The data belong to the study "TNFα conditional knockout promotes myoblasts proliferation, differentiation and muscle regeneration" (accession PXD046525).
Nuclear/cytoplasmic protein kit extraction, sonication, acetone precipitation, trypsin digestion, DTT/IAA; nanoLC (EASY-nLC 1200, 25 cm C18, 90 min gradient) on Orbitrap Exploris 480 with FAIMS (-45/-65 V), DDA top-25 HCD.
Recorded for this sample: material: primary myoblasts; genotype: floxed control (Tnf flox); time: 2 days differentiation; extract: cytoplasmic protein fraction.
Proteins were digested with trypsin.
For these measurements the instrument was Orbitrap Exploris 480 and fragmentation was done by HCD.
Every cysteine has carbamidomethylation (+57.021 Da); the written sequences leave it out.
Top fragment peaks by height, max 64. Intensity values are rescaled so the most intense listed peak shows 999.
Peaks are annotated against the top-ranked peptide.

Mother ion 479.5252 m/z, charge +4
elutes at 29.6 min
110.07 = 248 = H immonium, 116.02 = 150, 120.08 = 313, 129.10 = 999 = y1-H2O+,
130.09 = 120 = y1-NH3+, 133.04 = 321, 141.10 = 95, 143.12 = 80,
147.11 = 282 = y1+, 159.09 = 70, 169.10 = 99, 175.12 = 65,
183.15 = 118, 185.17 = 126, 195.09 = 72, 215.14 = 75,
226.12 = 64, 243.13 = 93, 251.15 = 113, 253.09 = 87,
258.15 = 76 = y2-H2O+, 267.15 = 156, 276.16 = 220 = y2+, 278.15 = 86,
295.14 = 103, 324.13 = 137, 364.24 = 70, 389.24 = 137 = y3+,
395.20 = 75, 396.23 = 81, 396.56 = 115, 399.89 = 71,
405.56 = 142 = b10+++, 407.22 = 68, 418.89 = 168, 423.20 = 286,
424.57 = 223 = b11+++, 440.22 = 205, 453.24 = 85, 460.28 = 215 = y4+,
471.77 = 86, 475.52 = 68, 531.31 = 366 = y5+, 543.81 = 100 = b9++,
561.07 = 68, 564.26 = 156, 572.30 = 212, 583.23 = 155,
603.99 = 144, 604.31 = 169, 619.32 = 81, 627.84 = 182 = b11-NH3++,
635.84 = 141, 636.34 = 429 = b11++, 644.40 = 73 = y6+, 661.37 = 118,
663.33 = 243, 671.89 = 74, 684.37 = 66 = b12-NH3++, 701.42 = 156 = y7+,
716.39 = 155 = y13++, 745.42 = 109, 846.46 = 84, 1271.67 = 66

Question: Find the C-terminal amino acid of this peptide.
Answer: It is lysine (K).

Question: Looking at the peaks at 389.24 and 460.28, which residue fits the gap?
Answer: The distance between the peaks is 71.04, which fits the residue mass of alanine (A), 71.04.

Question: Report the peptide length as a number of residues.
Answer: The peptide has 17 residues.

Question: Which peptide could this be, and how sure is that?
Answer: KLLETHIHNQGLAAIEK
Confidence: secure

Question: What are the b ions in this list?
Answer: b9, b10 and b11.